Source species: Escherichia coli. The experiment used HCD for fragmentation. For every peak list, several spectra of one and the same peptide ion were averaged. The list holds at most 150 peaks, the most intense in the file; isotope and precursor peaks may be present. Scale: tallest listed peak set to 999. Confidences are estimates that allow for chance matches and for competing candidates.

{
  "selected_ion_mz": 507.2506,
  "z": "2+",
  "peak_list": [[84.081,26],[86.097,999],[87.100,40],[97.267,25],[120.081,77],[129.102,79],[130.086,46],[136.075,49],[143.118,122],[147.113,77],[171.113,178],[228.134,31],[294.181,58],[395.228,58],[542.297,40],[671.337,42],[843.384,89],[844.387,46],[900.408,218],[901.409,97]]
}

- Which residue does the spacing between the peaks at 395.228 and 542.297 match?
  Spacing 147.069 -> phenylalanine (F), residue mass 147.068.

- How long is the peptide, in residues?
  Number of residues: 9.

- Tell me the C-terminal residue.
  K = lysine.

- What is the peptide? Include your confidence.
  {"LGGDEFTFK": "99%"}

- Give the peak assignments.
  {"84.081": "imm(K-NH3)", "86.097": "imm(L/I)", "87.100": "imm(L/I) iso1", "120.081": "imm(F)", "129.102": "y1-H2O", "130.086": "y1-NH3", "143.118": "a2", "147.113": "y1", "171.113": "b2", "228.134": "b3", "294.181": "y2", "395.228": "y3", "542.297": "y4", "671.337": "y5", "843.384": "y7", "844.387": "y7 iso1", "900.408": "y8", "901.409": "y8 iso1"}

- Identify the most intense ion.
  At m/z 86.097 the ion is imm(L/I), which denotes the immonium ion of leucine or isoleucine.

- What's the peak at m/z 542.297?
  The ion y4 gives the peak at m/z 542.297; it corresponds to the last 4 residues (FTFK), charge 1+.

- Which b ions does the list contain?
  b2 and b3.